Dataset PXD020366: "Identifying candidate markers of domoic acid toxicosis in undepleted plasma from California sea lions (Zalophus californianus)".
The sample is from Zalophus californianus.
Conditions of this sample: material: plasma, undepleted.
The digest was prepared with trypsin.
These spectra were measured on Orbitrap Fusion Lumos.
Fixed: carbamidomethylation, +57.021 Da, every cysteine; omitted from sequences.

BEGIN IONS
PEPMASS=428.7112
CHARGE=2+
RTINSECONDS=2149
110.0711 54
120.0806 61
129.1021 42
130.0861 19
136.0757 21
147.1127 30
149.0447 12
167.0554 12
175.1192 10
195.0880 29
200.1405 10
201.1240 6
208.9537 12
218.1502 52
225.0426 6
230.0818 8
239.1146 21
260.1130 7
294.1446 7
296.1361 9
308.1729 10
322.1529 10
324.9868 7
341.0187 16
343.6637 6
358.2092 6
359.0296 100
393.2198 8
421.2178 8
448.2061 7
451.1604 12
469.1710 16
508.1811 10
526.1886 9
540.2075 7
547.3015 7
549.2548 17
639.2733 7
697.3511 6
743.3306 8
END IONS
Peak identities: {"y1": 147.1127, "y2": 218.1502, "y4": 448.2061, "y5": 549.2548, "y6^2+": 343.6637, "y7": 743.3306, "b3": 308.1729, "b6": 639.2733, "y1-H2O": 129.1021, "y1-NH3": 130.0861, "y2-H2O": 200.1405, "y2-NH3": 201.1240, "int GHT": 296.1361, "int HTDD": 469.1710, "immonium H": 110.0711}
Peptide call: LGHTDDAK
Conf.: high
Modified residues: none
Chemical formula: C35H57N11O14
Monoisotopic mass: 855.4086 Da
Precursor mass error: -0.9 ppm
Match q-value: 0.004
From protein: Haptoglobin (LOC113935937, A0A6J2EZV6)
Protein positions: 194-201
Organism: Zalophus californianus
Cleavage: one end was not made by the enzyme
Residues whose order the peaks leave open: none